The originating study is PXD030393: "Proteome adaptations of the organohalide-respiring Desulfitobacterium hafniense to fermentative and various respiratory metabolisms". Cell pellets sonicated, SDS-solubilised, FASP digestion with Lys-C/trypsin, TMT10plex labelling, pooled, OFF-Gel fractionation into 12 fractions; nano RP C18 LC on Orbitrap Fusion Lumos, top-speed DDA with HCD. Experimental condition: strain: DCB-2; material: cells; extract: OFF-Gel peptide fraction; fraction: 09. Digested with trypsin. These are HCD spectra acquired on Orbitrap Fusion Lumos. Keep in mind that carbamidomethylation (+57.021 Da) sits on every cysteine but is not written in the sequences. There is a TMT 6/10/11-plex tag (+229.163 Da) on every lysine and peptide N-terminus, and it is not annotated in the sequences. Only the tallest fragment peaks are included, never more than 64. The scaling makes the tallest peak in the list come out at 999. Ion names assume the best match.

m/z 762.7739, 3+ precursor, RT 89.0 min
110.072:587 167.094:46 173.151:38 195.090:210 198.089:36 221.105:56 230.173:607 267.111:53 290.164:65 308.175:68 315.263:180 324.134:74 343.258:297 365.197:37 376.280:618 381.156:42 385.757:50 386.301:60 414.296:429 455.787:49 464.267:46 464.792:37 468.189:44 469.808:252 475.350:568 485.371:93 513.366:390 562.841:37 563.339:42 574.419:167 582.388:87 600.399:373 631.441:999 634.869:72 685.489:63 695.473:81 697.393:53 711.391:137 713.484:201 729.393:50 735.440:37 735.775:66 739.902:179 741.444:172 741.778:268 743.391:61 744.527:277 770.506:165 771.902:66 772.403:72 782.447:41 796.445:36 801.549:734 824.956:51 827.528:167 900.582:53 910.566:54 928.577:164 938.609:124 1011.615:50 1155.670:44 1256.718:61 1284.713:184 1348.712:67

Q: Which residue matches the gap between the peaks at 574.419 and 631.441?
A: A difference of 57.022 is observed; it matches glycine (G), residue mass 57.021.

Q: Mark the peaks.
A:
110.072 → imm(H)
167.094 → int HG-28
195.090 → int HG
230.173 → intact tag
267.111 → int EH
308.175 → int HGI
315.263 → a1
324.134 → int GEH
343.258 → b1
365.197 → int HGIG
376.280 → y1
381.156 → int GEHG
386.301 → a2
414.296 → b2
469.808 → y7^2
475.350 → y2
485.371 → a3
513.366 → b3
562.841 → y9^2
563.339 → y9^2 iso1
574.419 → y3
582.388 → b4-18
600.399 → b4
631.441 → y4
685.489 → a5
695.473 → b5-18
713.484 → b5
741.444 → p-64^3
741.778 → p-64^3 iso1
743.391 → b13^2
744.527 → y5
770.506 → b6
771.902 → b14^2
772.403 → b14^2 iso1
801.549 → y6
827.528 → b7
900.582 → a8
910.566 → b8-18
928.577 → b8
938.609 → y7
1011.615 → b9-64
1155.670 → b11-64
1284.713 → b12-64
1348.712 → b12

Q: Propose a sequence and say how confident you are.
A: {"LAVSLGGTM(+15.99)SGEHGIGVVK": 0.99}

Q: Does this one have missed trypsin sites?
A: Missed cleavages: none.

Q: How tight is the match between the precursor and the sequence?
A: Theoretical m/z 762.7679; mass error +7.9 ppm.